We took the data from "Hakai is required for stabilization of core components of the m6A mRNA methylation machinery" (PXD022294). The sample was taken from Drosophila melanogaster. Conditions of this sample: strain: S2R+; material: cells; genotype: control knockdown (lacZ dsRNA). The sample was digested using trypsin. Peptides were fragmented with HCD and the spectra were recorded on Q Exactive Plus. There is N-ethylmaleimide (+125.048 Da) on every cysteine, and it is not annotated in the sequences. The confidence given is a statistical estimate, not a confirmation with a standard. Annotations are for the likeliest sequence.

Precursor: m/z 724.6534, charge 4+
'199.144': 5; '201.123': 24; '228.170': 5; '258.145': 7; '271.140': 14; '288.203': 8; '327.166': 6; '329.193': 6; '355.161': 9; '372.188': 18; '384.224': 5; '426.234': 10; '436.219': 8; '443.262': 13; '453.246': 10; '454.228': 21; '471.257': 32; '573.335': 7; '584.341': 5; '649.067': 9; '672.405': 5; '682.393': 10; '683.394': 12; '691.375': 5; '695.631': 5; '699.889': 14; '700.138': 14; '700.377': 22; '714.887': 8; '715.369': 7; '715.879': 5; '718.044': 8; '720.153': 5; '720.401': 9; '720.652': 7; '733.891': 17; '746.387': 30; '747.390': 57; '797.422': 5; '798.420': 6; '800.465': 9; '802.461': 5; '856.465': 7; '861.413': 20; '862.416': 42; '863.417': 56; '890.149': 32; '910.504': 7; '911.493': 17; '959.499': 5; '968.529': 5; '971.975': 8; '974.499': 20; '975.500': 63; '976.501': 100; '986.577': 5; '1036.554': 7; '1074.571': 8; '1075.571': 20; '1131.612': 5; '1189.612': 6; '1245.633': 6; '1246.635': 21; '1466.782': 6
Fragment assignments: {"228.170": "b2", "288.203": "y2", "453.246": "b5-NH3", "691.375": "y17+++", "699.889": "y24++++", "700.138": "y24++++ isotope", "720.153": "p-H2O++++", "720.401": "p-NH3++++", "720.652": "p-NH3++++ isotope", "733.891": "y12++", "802.461": "y6", "890.149": "y23+++", "911.493": "y15++", "959.499": "y16-NH3++", "1036.554": "y17++", "1131.612": "y9", "1466.782": "y12"}
Interpretation: VKGNAILQHLNQIPTHSELHTYLIR, probable, 90%
Formula: C130H211N39O36
Calculated monoisotopic mass: 2894.5879 Da
Precursor error: -1.2 ppm
Bond coverage: 8 of 24
Observed mass: 2894.584 Da